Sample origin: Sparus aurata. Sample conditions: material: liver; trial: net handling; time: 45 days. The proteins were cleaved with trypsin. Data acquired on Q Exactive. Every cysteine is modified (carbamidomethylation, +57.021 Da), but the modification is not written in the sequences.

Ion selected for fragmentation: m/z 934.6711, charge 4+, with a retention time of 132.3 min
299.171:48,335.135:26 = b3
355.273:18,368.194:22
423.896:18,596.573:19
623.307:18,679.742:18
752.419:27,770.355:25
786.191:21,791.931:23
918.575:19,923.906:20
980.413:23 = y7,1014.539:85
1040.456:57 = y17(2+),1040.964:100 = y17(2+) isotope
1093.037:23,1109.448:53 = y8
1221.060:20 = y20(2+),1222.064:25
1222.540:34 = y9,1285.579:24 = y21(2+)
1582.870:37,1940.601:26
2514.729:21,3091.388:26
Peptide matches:
- YGNTVDMNSALETFIPHSSSPQHIEECCGWLR (60%)
Precursor neutral mass: 3734.655 Da